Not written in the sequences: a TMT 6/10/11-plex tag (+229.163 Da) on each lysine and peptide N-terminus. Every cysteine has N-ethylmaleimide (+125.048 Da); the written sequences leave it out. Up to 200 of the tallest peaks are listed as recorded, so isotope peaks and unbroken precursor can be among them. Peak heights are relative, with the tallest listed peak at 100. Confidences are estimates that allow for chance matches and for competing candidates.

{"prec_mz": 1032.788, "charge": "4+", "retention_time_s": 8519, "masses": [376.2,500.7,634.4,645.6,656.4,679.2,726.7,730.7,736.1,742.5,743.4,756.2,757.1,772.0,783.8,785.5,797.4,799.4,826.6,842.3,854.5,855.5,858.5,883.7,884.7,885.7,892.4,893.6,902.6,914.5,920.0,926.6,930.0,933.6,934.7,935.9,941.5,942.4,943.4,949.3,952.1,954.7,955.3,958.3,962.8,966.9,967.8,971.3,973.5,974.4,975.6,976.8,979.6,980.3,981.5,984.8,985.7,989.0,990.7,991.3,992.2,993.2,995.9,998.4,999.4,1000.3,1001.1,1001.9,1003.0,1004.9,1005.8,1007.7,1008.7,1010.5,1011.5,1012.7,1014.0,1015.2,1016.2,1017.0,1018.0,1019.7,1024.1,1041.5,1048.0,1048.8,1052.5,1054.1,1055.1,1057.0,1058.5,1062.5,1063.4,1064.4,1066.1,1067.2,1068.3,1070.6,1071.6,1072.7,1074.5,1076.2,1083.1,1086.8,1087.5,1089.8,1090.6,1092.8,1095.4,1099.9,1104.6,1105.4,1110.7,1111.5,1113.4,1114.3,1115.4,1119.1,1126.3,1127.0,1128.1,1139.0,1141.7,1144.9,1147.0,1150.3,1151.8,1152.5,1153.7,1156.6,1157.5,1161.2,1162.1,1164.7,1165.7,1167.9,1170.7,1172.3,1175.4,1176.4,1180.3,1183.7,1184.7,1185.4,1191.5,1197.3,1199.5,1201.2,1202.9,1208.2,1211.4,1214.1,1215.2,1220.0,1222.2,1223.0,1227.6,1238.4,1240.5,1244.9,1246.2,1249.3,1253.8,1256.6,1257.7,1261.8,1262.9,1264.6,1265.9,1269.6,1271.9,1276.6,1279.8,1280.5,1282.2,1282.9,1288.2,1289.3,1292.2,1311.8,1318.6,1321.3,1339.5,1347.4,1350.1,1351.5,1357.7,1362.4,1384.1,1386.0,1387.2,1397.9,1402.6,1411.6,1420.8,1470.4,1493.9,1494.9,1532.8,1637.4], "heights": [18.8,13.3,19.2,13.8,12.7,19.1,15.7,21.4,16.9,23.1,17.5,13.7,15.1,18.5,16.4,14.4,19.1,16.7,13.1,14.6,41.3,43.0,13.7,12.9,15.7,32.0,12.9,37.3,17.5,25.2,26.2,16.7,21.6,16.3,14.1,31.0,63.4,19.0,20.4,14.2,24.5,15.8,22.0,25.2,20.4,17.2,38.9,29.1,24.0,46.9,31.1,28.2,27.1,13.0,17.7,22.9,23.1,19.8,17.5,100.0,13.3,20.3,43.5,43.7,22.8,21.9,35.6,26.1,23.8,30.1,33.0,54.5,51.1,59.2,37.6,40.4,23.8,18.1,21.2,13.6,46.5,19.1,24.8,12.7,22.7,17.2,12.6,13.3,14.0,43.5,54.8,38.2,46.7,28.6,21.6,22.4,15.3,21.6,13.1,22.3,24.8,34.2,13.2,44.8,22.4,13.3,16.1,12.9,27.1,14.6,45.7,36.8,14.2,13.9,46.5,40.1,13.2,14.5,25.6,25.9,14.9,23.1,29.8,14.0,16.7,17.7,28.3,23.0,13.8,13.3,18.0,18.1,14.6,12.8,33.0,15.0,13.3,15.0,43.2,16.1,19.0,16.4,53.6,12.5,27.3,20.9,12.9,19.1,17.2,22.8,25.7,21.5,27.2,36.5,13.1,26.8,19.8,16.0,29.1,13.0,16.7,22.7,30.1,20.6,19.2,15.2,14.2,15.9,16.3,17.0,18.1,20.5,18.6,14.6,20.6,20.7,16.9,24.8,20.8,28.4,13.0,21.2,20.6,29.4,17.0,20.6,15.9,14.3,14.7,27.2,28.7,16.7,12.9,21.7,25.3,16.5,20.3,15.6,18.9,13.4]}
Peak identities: 634.4 -> y6, 797.4 -> y7 +Y, 854.5 -> y8 +G, 941.5 -> y9 +S, 1104.6 -> y10 +Y, 1175.4 -> y11 +A, 1172.3 -> y22 2+, 1279.8 -> y24 2+ +QS, 1357.7 -> y26 2+ +GV, 1493.9 -> y29 2+ +NTG, 742.5 -> b5, 855.5 -> b6 +L, 1141.7 -> b9 +SQA, 1057.0 -> b19 2+, 1113.4 -> b20 2+ +L, 1157.5 -> y11-H2O, 942.4 -> y9 isotope, 1105.4 -> y10 isotope, 1176.4 -> y11 isotope
Suggested sequence: ALTQVLSQANTGGVQSTLLLNNEGSLLAYSGYGDTDAR selected as M+1
Conf.: 70%
Other candidates: ALTQVLSQAN[+0.9840]TGGVQSTLLLNNEGSLLAYSGYGDTDAR, 10%; anything else, 20%
The extra dalton could be deamidation or an isotope peak.

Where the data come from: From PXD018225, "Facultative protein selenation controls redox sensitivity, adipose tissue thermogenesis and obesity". Source organism: Mus musculus. Digest: trypsin. Instrument used: LTQ Orbitrap Velos. Fragmentation used: CID. Expect fragment mass errors of up to 0.5 m/z.